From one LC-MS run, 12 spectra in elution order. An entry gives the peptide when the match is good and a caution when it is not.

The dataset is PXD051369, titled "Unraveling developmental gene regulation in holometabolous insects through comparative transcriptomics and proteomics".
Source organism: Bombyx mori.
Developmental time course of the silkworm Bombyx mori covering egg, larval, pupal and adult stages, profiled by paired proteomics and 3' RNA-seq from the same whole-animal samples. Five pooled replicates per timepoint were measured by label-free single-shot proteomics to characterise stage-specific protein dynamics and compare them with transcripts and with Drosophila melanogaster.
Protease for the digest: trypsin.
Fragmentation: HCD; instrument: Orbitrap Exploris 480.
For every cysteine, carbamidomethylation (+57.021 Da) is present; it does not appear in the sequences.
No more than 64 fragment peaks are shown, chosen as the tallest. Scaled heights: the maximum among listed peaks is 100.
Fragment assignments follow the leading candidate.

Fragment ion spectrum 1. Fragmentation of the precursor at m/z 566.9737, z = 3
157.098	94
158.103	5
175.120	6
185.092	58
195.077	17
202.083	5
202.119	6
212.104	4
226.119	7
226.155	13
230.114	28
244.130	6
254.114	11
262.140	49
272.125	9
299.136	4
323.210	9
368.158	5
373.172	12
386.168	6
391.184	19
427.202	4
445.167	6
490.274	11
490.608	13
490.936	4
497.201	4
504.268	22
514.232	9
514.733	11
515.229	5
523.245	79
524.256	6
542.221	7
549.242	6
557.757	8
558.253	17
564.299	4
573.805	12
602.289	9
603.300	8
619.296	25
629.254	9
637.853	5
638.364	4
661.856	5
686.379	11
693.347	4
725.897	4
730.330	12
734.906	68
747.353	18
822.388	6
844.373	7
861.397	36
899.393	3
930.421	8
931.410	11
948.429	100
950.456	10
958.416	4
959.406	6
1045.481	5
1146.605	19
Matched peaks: y6 at 564.30 | y7 at 693.35 | y8 at 822.39 | y11 at 1146.61 | y11 2+ at 573.81 | y12 2+ at 637.85 | y13 2+ at 686.38 | y14 2+ at 734.91 | y14 3+ at 490.27 | b2 at 230.11 | y14-H2O 2+ at 725.90 | b2-H2O at 212.10 | a2 at 202.12 | y14 3+ iso1 at 490.61
Putative peptide: TQPPKPVKEESSSGVK selected as M+1
Probability correct: 0.90
Matched intensity: 20%

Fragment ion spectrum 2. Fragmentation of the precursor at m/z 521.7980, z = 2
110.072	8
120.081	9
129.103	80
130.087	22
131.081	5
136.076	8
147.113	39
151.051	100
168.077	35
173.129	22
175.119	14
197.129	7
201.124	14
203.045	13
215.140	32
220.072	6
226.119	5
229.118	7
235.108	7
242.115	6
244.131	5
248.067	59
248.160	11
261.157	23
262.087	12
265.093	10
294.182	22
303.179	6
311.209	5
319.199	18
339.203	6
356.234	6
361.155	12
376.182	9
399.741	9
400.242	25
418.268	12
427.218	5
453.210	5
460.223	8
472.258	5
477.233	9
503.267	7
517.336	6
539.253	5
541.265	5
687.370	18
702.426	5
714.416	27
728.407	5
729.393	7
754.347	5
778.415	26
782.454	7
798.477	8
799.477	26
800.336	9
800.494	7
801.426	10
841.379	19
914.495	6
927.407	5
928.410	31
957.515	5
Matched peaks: y1 at 147.11 | y2 at 261.16 | y3 at 376.18 | y4 at 477.23 | y6 at 687.37 | y8 at 914.50 | b3 at 356.23 | b7 at 782.45 | y1-H2O at 129.10 | y1-NH3 at 130.09 | y2-NH3 at 244.13 | b3-NH3 at 339.20
Putative peptide: KLNPLTN[Deamidated]NK
Probability correct: 0.95
Mass error: -0.4 ppm
Matched intensity: 24%

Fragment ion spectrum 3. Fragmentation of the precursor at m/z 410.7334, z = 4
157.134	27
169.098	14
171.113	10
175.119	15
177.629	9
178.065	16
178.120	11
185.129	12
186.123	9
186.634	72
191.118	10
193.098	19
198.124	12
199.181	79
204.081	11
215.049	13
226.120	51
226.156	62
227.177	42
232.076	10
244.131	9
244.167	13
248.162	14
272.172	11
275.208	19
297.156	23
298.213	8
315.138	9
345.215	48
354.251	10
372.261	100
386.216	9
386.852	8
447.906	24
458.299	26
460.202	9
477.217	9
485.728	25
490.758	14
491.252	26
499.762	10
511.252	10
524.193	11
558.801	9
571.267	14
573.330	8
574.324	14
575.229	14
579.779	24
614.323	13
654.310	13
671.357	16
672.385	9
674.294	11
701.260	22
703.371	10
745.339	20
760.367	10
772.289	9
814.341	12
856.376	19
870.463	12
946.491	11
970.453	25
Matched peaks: y2 at 275.21 | y3 at 372.26 | y3 2+ at 186.63 | y5 at 574.32 | y6 at 703.37 | y8 at 946.49 | y10 2+ at 558.80 | y12 2+ at 671.36 | y12 3+ at 447.91 | b2 at 227.18 | b3 at 298.21 | y3-H2O at 354.25 | y3-NH3 2+ at 178.12 | y11-NH3 2+ at 614.32 | a2 at 199.18 | internal-APQ at 297.16 | internal-PQAVD at 511.25
Putative peptide: ILAPQAVDKESDPKK selected as M+1
Probability correct: 0.99
Matched intensity: 38%

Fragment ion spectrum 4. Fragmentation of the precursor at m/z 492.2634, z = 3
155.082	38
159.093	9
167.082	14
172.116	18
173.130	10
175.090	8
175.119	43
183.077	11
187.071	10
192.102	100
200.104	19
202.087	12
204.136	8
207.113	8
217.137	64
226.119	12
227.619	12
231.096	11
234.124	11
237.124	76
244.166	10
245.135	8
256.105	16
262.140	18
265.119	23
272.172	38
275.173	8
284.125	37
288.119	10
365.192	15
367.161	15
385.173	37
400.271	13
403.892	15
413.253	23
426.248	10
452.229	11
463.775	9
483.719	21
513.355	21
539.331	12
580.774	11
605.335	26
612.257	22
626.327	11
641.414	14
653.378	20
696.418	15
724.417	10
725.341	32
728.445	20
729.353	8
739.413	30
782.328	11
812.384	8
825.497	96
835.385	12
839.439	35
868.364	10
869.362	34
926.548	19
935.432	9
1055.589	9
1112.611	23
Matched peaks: y2 at 244.17 | y3 at 400.27 | y4 at 513.36 | y5 at 641.41 | y6 at 728.45 | y7 at 825.50 | y7 2+ at 413.25 | y8 at 926.55 | y8 2+ at 463.78 | y9 at 1055.59 | y10 at 1112.61 | y11 2+ at 605.34 | y11 3+ at 403.89 | b2 at 265.12 | a2 at 237.12 | internal-PGE at 284.13 | internal-GET at 288.12 | internal-TPGE at 385.17
Putative peptide: YTPGETPSQIRPK selected as M+1
Probability correct: 0.99
Matched intensity: 36%

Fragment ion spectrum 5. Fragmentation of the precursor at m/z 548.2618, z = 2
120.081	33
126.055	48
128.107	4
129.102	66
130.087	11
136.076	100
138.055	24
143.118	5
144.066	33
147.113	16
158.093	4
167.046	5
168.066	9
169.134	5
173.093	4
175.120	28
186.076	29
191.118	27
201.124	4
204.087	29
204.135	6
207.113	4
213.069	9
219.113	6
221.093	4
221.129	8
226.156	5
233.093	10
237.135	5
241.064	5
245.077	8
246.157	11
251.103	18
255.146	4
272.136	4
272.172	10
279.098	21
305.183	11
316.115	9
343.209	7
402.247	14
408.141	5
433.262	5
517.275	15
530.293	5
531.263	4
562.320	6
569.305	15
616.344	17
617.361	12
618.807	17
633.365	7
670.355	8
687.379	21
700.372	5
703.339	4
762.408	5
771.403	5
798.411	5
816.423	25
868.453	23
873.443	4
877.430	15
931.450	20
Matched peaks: y1 at 175.12 | y3 at 402.25 | y4 at 517.28 | y5 at 616.34 | y6 at 687.38 | y7 at 816.42 | y8 at 931.45 | b2 at 279.10 | b3 at 408.14 | y1-NH3 at 158.09 | y6-NH3 at 670.36 | y7-H2O at 798.41 | a2 at 251.10 | internal-DEA at 316.12 | immonium Y at 136.08
Putative peptide: YDEAVDNLR selected as M+1
Probability correct: 0.99
Matched intensity: 34%
Protein: Gamma-soluble NSF attachment protein (A0A8R1WPC6)
Location: 169-177
Protein's organism: Bombyx mori

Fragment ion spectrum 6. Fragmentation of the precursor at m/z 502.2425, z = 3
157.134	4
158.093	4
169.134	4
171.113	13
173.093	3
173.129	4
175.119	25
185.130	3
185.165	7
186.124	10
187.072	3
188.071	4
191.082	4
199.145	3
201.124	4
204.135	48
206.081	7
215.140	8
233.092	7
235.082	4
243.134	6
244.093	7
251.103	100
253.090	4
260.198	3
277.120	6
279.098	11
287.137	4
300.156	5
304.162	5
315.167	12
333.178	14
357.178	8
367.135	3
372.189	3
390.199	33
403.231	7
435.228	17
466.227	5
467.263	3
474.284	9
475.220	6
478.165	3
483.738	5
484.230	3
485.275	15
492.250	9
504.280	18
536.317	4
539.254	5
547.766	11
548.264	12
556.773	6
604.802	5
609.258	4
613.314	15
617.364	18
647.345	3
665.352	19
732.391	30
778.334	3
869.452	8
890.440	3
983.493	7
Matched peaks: y1 at 175.12 | y2 at 304.16 | y3 at 403.23 | y4 at 504.28 | y5 at 617.36 | y6 at 732.39 | y7 at 869.45 | y7 2+ at 435.23 | y8 at 983.49 | y8 2+ at 492.25 | y9 2+ at 556.77 | y10 2+ at 613.31 | b2 at 279.10 | y1-NH3 at 158.09 | y2-NH3 at 287.14 | y8-NH3 2+ at 483.74 | y9-H2O 2+ at 547.77 | y9-NH3 2+ at 548.26 | y10-NH3 2+ at 604.80 | a2 at 251.10 | internal-TV-CO at 173.13 | internal-TV at 201.12 | internal-IT at 215.14 | internal-LE at 243.13 | internal-EN at 244.09 | internal-LEN at 357.18 | internal-NHD at 367.14
Putative peptide: DYLENHDITVER selected as M+1
Probability correct: 0.99
Matched intensity: 55%

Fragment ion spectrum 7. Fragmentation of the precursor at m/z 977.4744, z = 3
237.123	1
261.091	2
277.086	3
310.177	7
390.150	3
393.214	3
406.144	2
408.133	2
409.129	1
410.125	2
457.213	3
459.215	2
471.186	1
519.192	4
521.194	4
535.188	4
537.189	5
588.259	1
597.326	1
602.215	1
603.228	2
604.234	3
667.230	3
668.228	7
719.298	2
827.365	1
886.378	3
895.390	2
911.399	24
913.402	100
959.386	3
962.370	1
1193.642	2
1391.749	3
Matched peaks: y11 at 1193.64 | y11 2+ at 597.33 | y13 at 1391.75 | a2 at 237.12
Putative peptide: TYGGNATEAPSGVN[Deamidated]FAPTPVATGQSLHQR selected as M+1
Probability correct: 0.30
Runners-up: TYGGN[Deamidated]ATEAPSGVNFAPTPVATGQSLHQR selected as M+1, probability 0.30

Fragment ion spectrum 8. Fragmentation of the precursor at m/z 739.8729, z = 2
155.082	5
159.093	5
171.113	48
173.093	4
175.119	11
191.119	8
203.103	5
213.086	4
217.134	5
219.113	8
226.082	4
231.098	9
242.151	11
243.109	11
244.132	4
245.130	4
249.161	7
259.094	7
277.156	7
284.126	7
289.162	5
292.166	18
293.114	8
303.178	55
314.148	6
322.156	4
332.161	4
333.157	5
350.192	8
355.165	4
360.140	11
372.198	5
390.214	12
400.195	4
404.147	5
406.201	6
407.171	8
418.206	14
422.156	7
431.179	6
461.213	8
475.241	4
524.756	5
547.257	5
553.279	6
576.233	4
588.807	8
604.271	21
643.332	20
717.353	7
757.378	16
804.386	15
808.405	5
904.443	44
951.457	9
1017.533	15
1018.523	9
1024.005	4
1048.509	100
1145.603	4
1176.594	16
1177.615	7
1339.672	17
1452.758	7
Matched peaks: y1 at 175.12 | y2 at 289.16 | y3 at 475.24 | y5 at 643.33 | y6 at 757.38 | y7 at 904.44 | y8 at 1017.53 | b2 at 219.11 | b3 at 333.16 | b4 at 461.21 | a2 at 191.12 | internal-ANQ at 314.15 | immonium W at 159.09
Putative peptide: FANQIFNPAWNR selected as M+1
Probability correct: 0.99
Matched intensity: 21%

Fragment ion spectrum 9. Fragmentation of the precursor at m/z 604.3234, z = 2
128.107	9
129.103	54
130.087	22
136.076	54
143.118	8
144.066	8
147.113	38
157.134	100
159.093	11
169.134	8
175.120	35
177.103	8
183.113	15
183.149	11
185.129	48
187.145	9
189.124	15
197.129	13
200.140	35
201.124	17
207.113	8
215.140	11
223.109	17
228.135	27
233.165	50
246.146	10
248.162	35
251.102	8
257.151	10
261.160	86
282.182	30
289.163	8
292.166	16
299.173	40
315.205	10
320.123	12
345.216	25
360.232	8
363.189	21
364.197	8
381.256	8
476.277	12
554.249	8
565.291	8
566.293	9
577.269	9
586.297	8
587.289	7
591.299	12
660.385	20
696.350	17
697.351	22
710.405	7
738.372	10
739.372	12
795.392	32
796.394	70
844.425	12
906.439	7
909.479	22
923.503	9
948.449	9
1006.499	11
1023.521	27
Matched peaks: y1 at 147.11 | y2 at 248.16 | y3 at 363.19 | y4 at 476.28 | y5 at 591.30 | y6 at 738.37 | y7 at 795.39 | b2 at 185.13 | b3 at 299.17 | y1-H2O at 129.10 | y1-NH3 at 130.09 | a2 at 157.13 | internal-GFD at 320.12 | y6 iso1 at 739.37 | y7 iso1 at 796.39
Putative peptide: ALNLGFDIDTK selected as M+1
Probability correct: 0.99
Matched intensity: 39%
Protein: NAD-dependent epimerase/dehydratase domain-containing protein (101738995, A0A8R1WKB9)
Location: 292-302
Protein's organism: Bombyx mori

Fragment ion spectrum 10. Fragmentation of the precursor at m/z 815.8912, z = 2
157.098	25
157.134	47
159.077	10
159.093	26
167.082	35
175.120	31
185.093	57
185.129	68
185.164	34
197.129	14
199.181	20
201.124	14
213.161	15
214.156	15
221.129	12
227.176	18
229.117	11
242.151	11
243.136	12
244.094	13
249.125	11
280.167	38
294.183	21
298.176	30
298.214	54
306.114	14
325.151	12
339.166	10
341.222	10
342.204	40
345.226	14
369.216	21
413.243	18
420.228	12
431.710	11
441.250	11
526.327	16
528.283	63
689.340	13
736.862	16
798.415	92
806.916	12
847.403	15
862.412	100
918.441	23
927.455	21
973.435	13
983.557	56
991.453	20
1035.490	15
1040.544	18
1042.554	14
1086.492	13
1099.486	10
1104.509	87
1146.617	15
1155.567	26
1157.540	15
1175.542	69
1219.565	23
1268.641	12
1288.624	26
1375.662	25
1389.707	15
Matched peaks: y2 at 294.18 | y3 at 441.25 | y4 at 528.28 | y6 at 847.40 | y7 at 918.44 | y9 at 1104.51 | y10 at 1175.54 | y11 at 1288.62 | y12 at 1375.66 | y13 2+ at 736.86 | b2 at 159.08 | y9-H2O at 1086.49 | y10-H2O at 1157.54 | b4-H2O at 325.15 | internal-LAG at 242.15 | internal-PSL-H2O at 280.17 | internal-PSL at 298.18 | internal-APSL at 369.22 | immonium W at 159.09
Putative peptide: SAPSLAGEATW[Dioxidation]SFFK
Probability correct: 0.90
Mass error: +0.2 ppm
Matched intensity: 32%

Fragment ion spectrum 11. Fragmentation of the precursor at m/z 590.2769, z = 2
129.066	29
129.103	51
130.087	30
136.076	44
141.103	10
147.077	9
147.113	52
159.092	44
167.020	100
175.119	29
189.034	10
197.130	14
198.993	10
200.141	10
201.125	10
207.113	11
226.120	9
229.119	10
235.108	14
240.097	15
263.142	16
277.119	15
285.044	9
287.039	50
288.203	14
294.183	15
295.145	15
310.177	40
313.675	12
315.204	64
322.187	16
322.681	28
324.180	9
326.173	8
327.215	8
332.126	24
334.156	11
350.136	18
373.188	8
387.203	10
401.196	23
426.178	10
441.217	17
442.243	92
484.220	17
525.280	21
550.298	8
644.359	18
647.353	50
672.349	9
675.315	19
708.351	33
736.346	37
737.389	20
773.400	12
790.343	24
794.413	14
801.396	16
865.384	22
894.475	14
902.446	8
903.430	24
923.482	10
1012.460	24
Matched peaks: y1 at 147.11 | y2 at 310.18 | y3 at 441.22 | y5 at 675.32 | y6 at 790.34 | y7 at 903.43 | b2 at 277.12 | y1-H2O at 129.10 | y1-NH3 at 130.09 | immonium Y at 136.08
Putative peptide: FELDSFMYK
Probability correct: 0.99
Mass error: +6.3 ppm
Matched intensity: 22%

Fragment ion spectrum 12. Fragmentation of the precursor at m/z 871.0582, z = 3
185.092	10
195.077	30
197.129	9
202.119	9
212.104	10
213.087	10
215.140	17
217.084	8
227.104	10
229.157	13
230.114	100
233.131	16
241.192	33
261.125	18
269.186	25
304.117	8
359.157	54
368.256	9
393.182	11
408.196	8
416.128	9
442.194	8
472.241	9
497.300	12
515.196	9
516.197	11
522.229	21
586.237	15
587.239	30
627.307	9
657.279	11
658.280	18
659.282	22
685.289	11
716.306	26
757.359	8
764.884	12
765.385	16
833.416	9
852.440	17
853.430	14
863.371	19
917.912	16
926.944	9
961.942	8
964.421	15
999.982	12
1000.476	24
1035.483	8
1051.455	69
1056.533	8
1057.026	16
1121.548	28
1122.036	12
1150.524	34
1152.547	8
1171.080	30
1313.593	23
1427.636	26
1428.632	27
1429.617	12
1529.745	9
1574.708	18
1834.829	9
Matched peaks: y3 at 393.18 | y4 at 522.23 | y5 at 659.28 | y6 at 716.31 | y7 at 863.37 | y8 at 964.42 | y9 at 1051.46 | y10 at 1150.52 | y11 at 1313.59 | y12 at 1427.64 | y13 at 1574.71 | y15 at 1834.83 | y15 2+ at 917.91 | b2 at 230.11 | b3 at 359.16 | b4 at 472.24 | b2-H2O at 212.10 | b2-NH3 at 213.09 | a2 at 202.12 | internal-SP at 185.09 | internal-LT-H2O at 197.13 | internal-LT at 215.14 | internal-TD at 217.08 | internal-PY-CO at 233.13 | internal-PY at 261.13 | internal-TDS at 304.12 | internal-PYF at 408.20 | y12 iso1 at 1428.63
Putative peptide: TQELTDSPYFNYVSTFGHEMDK selected as M+2
Probability correct: 0.99
Matched intensity: 54%
Protein: Vitellogenin domain-containing protein (101743290, A0A8R2M810)
Location: 3395-3416
Protein's organism: Bombyx mori